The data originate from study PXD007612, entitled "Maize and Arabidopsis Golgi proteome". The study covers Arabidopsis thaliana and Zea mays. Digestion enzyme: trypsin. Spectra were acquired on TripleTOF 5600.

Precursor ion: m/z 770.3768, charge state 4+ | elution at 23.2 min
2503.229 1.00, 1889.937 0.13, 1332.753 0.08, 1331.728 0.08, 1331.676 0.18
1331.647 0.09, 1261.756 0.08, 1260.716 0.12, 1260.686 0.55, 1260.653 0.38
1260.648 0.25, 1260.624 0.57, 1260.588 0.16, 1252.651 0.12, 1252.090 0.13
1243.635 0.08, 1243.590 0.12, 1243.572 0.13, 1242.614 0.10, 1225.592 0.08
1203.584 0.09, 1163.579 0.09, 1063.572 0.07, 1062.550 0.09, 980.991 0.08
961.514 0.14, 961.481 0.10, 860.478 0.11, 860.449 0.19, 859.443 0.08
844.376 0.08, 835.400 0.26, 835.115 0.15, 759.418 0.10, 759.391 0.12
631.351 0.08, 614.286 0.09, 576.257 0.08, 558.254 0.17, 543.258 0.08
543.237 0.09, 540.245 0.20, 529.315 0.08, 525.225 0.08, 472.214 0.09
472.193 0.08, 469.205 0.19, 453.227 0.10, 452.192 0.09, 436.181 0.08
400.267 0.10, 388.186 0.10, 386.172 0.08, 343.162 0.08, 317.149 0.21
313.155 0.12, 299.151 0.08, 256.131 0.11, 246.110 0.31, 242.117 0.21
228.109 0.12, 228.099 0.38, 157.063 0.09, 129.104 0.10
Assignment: SSAASTAPGTSEAATEAEKAPTTTTTEEKPR - high, 99%
Precursor mass error: +4.7 ppm
Backbone bonds with an ion: 15 of 30
Annotated peaks:
2503.229 1.00 [y(24)], 1889.937 0.13 [y(17)], 1332.753 0.08 [?], 1331.728 0.08 [?], 1331.676 0.18 [y(12)]
1331.647 0.09 [b(28)-NH3++], 1261.756 0.08 [?], 1260.716 0.12 [?], 1260.686 0.55 [?], 1260.653 0.38 [?]
1260.648 0.25 [y(11)], 1260.624 0.57 [?], 1260.588 0.16 [?], 1252.651 0.12 [?], 1252.090 0.13 [y(24)++]
1243.635 0.08 [y(11)-NH3], 1243.590 0.12 [y(24)-NH3++], 1243.572 0.13 [?], 1242.614 0.10 [y(11)-H2O], 1225.592 0.08 [?]
1203.584 0.09 [y(23)++], 1163.579 0.09 [y(10)], 1063.572 0.07 [?], 1062.550 0.09 [y(9)], 980.991 0.08 [y(18)++]
961.514 0.14 [?], 961.481 0.10 [y(8)], 860.478 0.11 [?], 860.449 0.19 [y(7)], 859.443 0.08 [?]
844.376 0.08 [?], 835.400 0.26 [?], 835.115 0.15 [?], 759.418 0.10 [?], 759.391 0.12 [y(6)]
631.351 0.08 [?], 614.286 0.09 [?], 576.257 0.08 [b(7)], 558.254 0.17 [b(7)-H2O], 543.258 0.08 [?]
543.237 0.09 [internal PGTSEA], 540.245 0.20 [?], 529.315 0.08 [y(4)], 525.225 0.08 [?], 472.214 0.09 [?]
472.193 0.08 [?], 469.205 0.19 [?], 453.227 0.10 [?], 452.192 0.09 [?], 436.181 0.08 [?]
400.267 0.10 [y(3)], 388.186 0.10 [?], 386.172 0.08 [b(5)-H2O], 343.162 0.08 [internal PGTS], 317.149 0.21 [b(4)]
313.155 0.12 [?], 299.151 0.08 [?], 256.131 0.11 [internal PGT], 246.110 0.31 [b(3)], 242.117 0.21 [?]
228.109 0.12 [?], 228.099 0.38 [b(3)-H2O], 157.063 0.09 [b(2)-H2O], 129.104 0.10 [?]